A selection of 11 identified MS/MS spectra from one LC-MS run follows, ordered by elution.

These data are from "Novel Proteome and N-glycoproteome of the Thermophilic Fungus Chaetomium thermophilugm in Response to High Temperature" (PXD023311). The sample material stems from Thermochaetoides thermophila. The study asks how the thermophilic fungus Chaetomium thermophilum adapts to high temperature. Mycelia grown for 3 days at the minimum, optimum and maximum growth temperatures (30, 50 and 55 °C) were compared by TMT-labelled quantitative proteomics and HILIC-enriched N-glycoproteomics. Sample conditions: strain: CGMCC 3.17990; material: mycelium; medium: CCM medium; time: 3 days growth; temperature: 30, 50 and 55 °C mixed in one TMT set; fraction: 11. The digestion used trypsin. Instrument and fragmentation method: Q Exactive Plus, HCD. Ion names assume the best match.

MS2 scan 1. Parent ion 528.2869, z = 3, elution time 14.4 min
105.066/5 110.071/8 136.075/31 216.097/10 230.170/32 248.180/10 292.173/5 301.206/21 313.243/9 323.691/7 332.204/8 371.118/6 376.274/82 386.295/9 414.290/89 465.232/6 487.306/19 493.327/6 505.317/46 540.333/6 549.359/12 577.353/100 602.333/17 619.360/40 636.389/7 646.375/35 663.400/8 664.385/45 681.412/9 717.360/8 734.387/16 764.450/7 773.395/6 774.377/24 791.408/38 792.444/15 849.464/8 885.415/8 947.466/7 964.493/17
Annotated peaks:
y1 +K(tmt) 376.274
y2 +E 505.317
y3 +N 619.360
y4 +D 734.387
y5 +G 791.408
b1 +(tmt)-A 301.206
b2 +L 414.290
b3 +Y 577.353
b4 +S 664.385
b5 +Q 792.444
b6 +G 849.464
b7 +D 964.493
y2-H2O 487.306
y3-NH3 602.333
y4-NH3 717.360
y5-H2O 773.395
y5-NH3 774.377
b4-H2O 646.375
b7-NH3 947.466
a2 386.295
a3 549.359
a4 636.389
a5 764.450
int(SQ) 216.097
imm. Y 136.075
whole tag 230.170
Putative IDs: {"(tmt)-ALYSQGDNEK(tmt)": "confident"}

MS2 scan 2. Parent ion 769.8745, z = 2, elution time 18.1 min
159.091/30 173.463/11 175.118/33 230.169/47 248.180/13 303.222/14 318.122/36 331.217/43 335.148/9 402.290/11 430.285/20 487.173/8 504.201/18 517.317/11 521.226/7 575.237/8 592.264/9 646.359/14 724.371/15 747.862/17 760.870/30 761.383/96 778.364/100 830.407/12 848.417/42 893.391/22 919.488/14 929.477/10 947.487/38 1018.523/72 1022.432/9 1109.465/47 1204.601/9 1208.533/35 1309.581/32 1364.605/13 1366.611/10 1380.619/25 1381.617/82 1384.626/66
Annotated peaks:
y1 +R 175.118
y2 +C(cam) 335.148
y3 +W 521.226
y4 +A 592.264
y6 +SV 778.364
y7 +D 893.391
y8 +E 1022.432
y9 +S 1109.465
y10 +V 1208.533
b1 +(tmt)-T 331.217
b2 +V 430.285
b3 +S 517.317
b4 +E 646.359
b5 +D 761.383
b6 +S 848.417
b7 +V 947.487
b8 +A 1018.523
b9 +W 1204.601
y2-NH3 318.122
y3-NH3 504.201
y4-NH3 575.237
b6-H2O 830.407
b7-H2O 929.477
a1 303.222
a2 402.290
a7 919.488
precursor-H2O(2+) 760.870
imm. W 159.091
whole tag 230.169
Putative IDs: {"(tmt)-TVSEDSVAWC(cam)R": "confident"}

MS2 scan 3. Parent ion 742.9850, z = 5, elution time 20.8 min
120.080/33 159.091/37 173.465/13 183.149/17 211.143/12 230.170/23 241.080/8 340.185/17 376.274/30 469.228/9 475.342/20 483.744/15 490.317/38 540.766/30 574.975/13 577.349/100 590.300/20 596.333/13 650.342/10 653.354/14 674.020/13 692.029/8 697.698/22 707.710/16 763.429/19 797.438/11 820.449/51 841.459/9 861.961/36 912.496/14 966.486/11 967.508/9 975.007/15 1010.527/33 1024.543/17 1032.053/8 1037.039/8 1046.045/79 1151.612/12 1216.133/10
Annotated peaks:
y1 +K(tmt) 376.274
y2 +N 490.317
y3 +S 577.349
y4 +W 763.429
y5 +G 820.449
y6 +F 967.508
y7 +G 1024.543
b4 596.333
b5 +G 653.354
b8 +PTD 966.486
b8(2+) 483.744
b9(2+) +N 540.766
b10(2+) +V 590.300
b12(2+) +GK(tmt) 797.438
b13(2+) +E 861.961
b13(3+) 574.975
b15(2+) +PE 975.007
b15(3+) 650.342
b16(2+) +A 1010.527
b16(3+) 674.020
b17(2+) +A 1046.045
b17(3+) 697.698
b17-H2O(2+) 1037.039
int(PI-CO) 183.149
int(PI) 211.143
int(PIE) 340.185
int(PIEE) 469.228
imm. F 120.080
imm. W 159.091
whole tag 230.170
Putative IDs: {"(tmt)-THGAGPTDNVGK(tmt)EPEAAPIEEQGFGWSNK(tmt)": "confident"}

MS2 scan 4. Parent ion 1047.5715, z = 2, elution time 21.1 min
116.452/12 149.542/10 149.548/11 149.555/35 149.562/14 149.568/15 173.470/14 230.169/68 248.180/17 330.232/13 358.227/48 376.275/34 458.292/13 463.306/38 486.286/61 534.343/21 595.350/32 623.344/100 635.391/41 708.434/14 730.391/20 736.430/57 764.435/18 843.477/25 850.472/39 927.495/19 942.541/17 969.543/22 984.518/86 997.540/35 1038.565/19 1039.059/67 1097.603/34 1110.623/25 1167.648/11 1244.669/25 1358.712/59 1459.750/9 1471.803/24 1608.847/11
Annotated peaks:
y1 +K(tmt) 376.275
y2 +S 463.306
y3 +A 534.343
y4 +T 635.391
y5 +E 764.435
y6 +Y 927.495
y7 +G 984.518
y8 +L 1097.603
y9 +F 1244.669
y10 +N 1358.712
y11 +I 1471.803
y12 +H 1608.847
b1 +(tmt)-Q 358.227
b2 +Q 486.286
b3 +H 623.344
b4 +I 736.430
b5 +N 850.472
b6 +F 997.540
b7 +L 1110.623
b8 +G 1167.648
b10 +YE 1459.750
a1 330.232
a2 458.292
a3 595.350
a4 708.434
a6 969.543
precursor-H2O(2+) 1038.565
precursor-NH3(2+) 1039.059
whole tag 230.169
Putative IDs: {"(tmt)-QQHINFLGYETASK(tmt)": "confident"}

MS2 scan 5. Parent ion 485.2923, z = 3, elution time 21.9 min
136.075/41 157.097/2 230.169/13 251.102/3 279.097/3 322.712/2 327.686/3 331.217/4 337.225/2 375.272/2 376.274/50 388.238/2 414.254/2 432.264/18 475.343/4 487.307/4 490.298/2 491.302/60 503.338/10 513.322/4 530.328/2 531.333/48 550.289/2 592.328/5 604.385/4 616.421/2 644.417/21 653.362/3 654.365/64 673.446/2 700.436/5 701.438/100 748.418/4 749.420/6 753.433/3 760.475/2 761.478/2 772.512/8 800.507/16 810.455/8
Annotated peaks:
y1 +K(tmt) 376.274
y2 +D 491.302
y3 +Y 654.365
y3(2+) 327.686
y4 +V 753.433
y5 +G 810.455
b1 +(tmt)-T 331.217
b2 +T 432.264
b3 +V 531.333
b4 +L 644.417
b5 +G 701.438
b6 +V 800.507
b2-H2O 414.254
b3-H2O 513.322
a3 503.338
a4 616.421
a5 673.446
a6 772.512
int(GV) 157.097
int(YD-CO) 251.102
int(YD) 279.097
imm. Y 136.075
whole tag 230.169
Putative IDs: {"(tmt)-TTVLGVYDK(tmt)": "confident"}
Apparently also in the isolation window: (tmt)-FNTVGVEVK(tmt), charge 3, m/z 484.29; its peaks: y2 475.343, b3 592.328, y3 604.385, b5 748.418, y5 760.475

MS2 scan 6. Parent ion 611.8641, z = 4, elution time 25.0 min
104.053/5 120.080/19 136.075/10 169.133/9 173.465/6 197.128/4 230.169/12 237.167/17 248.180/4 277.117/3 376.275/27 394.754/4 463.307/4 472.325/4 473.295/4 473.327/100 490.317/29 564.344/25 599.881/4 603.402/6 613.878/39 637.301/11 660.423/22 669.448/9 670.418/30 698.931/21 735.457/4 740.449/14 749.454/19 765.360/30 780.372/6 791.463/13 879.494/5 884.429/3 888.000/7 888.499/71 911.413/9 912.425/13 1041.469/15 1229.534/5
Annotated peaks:
y1 +K(tmt) 376.275
y2 +P 473.327
y2(2+) 237.167
y4 +PV 669.448
b3(2+) +(tmt)-NSK(tmt) 394.754
b6(2+) +PLE 564.344
b7(2+) +V 613.878
b8(2+) +I 670.418
b9(2+) +G 698.931
b10(2+) +T 749.454
b12(2+) +YD 888.499
b10-H2O(2+) 740.449
b12-H2O(2+) 879.494
int(PV-CO) 169.133
int(PV) 197.128
imm. Y 136.075
whole tag 230.169
Putative IDs: {"(tmt)-NSK(tmt)PLEVIGTYDPVPK(tmt)": "confident"}
Apparently also in the isolation window: (tmt)-EYDQFEMGLNK(tmt), charge 3, m/z 611.31; its peaks: y2 490.317, y3 603.402, b3 637.301, y4 660.423, b4 765.360, y5 791.463, b5 912.425, b6 1041.469, b8 1229.534

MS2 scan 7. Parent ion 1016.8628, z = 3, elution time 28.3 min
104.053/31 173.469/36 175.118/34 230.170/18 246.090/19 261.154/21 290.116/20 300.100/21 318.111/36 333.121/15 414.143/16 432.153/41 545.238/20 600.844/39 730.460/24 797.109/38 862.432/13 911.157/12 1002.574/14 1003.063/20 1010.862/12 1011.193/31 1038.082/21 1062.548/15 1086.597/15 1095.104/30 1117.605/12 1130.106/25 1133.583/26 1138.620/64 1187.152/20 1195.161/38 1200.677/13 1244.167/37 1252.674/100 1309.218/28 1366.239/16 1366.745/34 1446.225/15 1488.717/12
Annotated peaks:
y1 +R 175.118
y6 730.460
y10 1200.677
y10(2+) 600.844
y16(2+) 1038.082
y17(2+) +N 1095.104
y18(2+) +S 1138.620
y19(2+) +L 1195.161
y20(2+) +D 1252.674
y21(2+) +I 1309.218
y22(2+) +N 1366.239
y22(3+) 911.157
b3 +(ac)-GSM 318.111
b4 +N 432.153
b5 +I 545.238
y17-NH3(2+) 1086.597
y18-NH3(2+) 1130.106
y20-NH3(2+) 1244.167
b3-H2O 300.100
b4-H2O 414.143
a3 290.116
precursor-H2O(3+) 1010.862
precursor-NH3(3+) 1011.193
int(MN) 246.090
int(SMN) 333.121
imm. M 104.053
whole tag 230.170
y22(2+) iso1 1366.745
Putative IDs: {"(ac)-GSMNIDLSNATVMK(tmt)DEQGRPFIVVR": "fairly confident"}

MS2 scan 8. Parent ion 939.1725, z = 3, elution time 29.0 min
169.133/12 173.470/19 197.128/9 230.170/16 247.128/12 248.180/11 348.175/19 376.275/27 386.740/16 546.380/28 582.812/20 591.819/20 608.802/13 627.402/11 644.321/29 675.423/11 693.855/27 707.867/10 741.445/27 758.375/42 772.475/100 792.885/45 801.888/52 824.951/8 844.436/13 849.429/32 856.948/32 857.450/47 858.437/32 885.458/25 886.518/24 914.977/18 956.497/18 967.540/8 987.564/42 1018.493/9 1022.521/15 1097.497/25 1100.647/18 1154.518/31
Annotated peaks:
y1 +K(tmt) 376.275
y3 +GL 546.380
y4 +E 675.423
y5 +P 772.475
y5(2+) 386.740
y6 +N 886.518
y7 +T 987.564
y8 +L 1100.647
b5 844.436
b7 +SS 1018.493
b9(2+) +PT 608.802
b10(2+) +A 644.321
b11(2+) +V 693.855
b12(2+) +E 758.375
b13(2+) +S 801.888
b14(2+) +L 858.437
b15(2+) +L 914.977
b17(2+) +TN 1022.521
b13-H2O(2+) 792.885
b14-H2O(2+) 849.429
b16-H2O(2+) 956.497
whole tag 230.170
Putative IDs: {"(tmt)-RDDEVSSPTAVESLLTNPEGLK(tmt)": "confident"}

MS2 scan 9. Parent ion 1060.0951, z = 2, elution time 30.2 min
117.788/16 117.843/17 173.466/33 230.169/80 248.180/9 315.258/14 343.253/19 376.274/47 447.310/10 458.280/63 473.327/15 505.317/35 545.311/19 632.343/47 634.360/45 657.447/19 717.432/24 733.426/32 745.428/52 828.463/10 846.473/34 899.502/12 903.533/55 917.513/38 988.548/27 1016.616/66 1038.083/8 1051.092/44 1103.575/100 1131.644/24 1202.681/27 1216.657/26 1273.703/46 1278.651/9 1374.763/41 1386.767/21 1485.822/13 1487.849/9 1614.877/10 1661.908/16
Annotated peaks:
y1 +K(tmt) 376.274
y2 +E 505.317
y3 +E 634.360
y4 +V 733.426
y6 +GL 903.533
y7 +I 1016.616
y8 +D 1131.644
y9 +A 1202.681
y11 +TA 1374.763
y12 +I 1487.849
y14 +SS 1661.908
b1 +(tmt)-L 343.253
b2 +D 458.280
b3 +S 545.311
b4 +S 632.343
b5 +I 745.428
b6 +T 846.473
b7 +A 917.513
b8 +A 988.548
b9 +D 1103.575
b10 +I 1216.657
b12 +GL 1386.767
b13 +V 1485.822
b14 +E 1614.877
b6-H2O 828.463
b7-H2O 899.502
a1 315.258
a5 717.432
precursor-H2O(2+) 1051.092
whole tag 230.169
Putative IDs: {"(tmt)-LDSSITAADIGLVEEK(tmt)": "confident"}

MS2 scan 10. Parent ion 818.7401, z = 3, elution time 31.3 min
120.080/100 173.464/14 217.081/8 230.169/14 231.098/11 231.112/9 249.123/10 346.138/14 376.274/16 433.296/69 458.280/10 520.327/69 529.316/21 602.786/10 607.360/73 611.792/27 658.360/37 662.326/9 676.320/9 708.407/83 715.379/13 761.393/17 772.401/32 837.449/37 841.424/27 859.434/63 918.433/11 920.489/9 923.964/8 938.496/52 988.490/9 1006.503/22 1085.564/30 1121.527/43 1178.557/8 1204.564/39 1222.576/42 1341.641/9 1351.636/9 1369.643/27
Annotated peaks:
y1 +K(tmt) 376.274
y2 +G 433.296
y3 +S 520.327
y4 +S 607.360
y5 +T 708.407
y6 +E 837.449
y7 +T 938.496
y8 +F 1085.564
b2 +(tmt)-DI 458.280
b3 +A 529.316
b4 +E 658.360
b5 +G 715.379
b6 +G 772.401
b7 +S 859.434
b8 +F 1006.503
b9 +D 1121.527
b10 +T 1222.576
b11 +F 1369.643
y7-H2O 920.489
b7-H2O 841.424
b8-H2O 988.490
b10-H2O 1204.564
b11-H2O 1351.636
a11 1341.641
int(DT) 217.081
int(TE) 231.098
int(TF-H2O) 231.112
int(TF) 249.123
imm. F 120.080
whole tag 230.169
Putative IDs: {"(tmt)-DIAEGGSFDTFFTETSSGK(tmt)": "confident"}

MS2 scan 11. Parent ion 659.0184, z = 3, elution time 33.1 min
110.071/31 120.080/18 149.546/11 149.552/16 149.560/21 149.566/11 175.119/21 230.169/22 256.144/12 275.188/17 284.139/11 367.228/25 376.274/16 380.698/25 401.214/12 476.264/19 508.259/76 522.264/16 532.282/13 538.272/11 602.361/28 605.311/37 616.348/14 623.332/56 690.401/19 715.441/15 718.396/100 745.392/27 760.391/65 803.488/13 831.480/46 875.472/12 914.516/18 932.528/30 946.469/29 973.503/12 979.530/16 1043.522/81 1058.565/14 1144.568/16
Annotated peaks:
y1 +R 175.119
y4 +MVA 476.264
y5 +F 623.332
y6 +H 760.391
y6(2+) 380.698
y7 +W 946.469
y8 +P 1043.522
y8(2+) 522.264
y9 +T 1144.568
b2 +(tmt)-YD 508.259
b3 +P 605.311
b4 +L 718.396
b5 +L 831.480
b6 +T 932.528
b6-H2O 914.516
a4 690.401
a5 803.488
int(PW-CO) 256.144
int(PW) 284.139
imm. H 110.071
imm. F 120.080
whole tag 230.169
Putative IDs: {"(tmt)-YDPLLTPWHFMVAR": "confident"}